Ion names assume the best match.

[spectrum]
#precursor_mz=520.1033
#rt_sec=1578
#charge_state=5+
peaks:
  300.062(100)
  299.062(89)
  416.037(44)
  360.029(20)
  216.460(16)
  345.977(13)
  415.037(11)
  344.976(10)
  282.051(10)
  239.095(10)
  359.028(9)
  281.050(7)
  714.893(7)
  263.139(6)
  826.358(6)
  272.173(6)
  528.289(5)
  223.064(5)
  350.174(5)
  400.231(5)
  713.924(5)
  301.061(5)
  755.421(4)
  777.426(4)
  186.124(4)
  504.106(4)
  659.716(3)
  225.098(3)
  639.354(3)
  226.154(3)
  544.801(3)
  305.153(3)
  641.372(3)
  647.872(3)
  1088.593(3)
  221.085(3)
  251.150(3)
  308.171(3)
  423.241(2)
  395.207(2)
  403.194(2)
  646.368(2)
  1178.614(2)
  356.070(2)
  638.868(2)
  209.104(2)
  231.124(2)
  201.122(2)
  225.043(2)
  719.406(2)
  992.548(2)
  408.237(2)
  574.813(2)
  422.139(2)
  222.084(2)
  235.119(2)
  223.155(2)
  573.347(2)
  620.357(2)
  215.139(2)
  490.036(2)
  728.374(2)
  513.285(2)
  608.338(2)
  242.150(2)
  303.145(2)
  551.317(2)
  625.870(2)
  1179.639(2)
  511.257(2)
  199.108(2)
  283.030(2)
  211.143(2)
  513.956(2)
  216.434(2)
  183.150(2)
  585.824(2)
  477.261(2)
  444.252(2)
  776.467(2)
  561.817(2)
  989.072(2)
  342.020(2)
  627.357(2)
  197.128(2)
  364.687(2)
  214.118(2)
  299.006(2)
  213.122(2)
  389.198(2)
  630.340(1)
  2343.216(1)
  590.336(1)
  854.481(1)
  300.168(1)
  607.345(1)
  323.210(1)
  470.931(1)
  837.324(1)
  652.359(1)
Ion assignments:
272.173 → y2
400.231 → y3
528.289 → y4
641.372 → y5
755.421 → y6
854.481 → y7
1088.593 → y9
544.801 → y9^2
713.924 → y12^2
627.357 → y16^3
989.072 → y17^2
659.716 → y17^3
308.171 → b3
395.207 → b4
620.357 → b6
585.824 → b11^2
423.241 → b12^3
511.257 → y4-NH3
Rank 1: VAHSPKPPKEVPIKPHVNIQQPR
Confidence: good
Other candidates: none
Modifications: none
Calculated mass: 2595.4762 Da
Explained intensity: 10%
Bond coverage: 13 of 22
Source protein: Death-associated protein 1 (HERILL_LOCUS11902, A0A7R8UYH0)
Taxon: Hermetia illucens

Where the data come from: Taxonomy: Hermetia illucens. Sample conditions: material: whole larvae; time: fifth-instar larvae, 24 h after challenge; treatment: untreated control; extract: 8 M urea lysate, ultrafiltration filtrate (peptides). The workflow contained no protease digestion step. Fragmentation by HCD; spectra measured on Q Exactive HF-X.